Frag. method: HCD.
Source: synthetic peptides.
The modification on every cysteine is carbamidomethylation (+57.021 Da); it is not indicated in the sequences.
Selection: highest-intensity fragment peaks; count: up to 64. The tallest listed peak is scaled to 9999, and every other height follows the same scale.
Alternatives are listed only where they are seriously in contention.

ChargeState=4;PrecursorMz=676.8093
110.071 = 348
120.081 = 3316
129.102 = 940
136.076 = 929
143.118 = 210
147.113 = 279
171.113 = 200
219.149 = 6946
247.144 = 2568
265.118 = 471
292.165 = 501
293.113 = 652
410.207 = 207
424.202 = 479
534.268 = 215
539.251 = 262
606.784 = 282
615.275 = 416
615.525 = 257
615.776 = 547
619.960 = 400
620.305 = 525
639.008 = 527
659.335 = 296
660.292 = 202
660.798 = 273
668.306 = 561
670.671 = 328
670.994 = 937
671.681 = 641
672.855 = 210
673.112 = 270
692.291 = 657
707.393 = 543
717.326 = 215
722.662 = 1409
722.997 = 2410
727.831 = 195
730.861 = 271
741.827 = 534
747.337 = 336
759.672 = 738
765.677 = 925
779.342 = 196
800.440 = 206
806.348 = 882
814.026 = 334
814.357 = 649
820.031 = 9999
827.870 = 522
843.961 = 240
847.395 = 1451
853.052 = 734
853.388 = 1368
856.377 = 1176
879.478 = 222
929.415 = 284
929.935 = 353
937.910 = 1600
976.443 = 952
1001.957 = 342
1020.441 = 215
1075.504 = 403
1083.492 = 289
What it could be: {"FVYEYKYGPCANHVEPSENCLK": 0.99}
Modified residues: only the fixed ones; Precursor mass error: -0.6 ppm; Observed mass: 2703.208 Da; Order taken from the database: C10-N12, P16-E18, N19-L21
Marked peaks: 147.11 y1+, 534.27 y4+, 847.40 y7+, 424.20 y7++, 976.44 y8+, 1075.50 y9+, 606.78 y10++, 779.34 y13++, 827.87 y14++, 856.38 y15++, 937.91 y16++, 1001.96 y17++, 668.31 y17+++, 1083.49 y18++, 722.66 y18+++, 765.68 y19+++, 820.03 y20+++, 615.28 y20++++, 853.05 y21+++, 247.14 b2+, 410.21 b3+, 539.25 b4+, 929.42 b15++, 129.10 y1-H2O+, 806.35 b13-H2O++, 219.15 a2+, 265.12 YE-CO internal, 292.17 YK internal, 293.11 YE internal, 110.07 imm H, 120.08 imm F, 136.08 imm Y, 615.53 y20++++ 13C, 615.78 y20++++ 13C2, 723.00 y18+++ 13C, 853.39 y21+++ 13C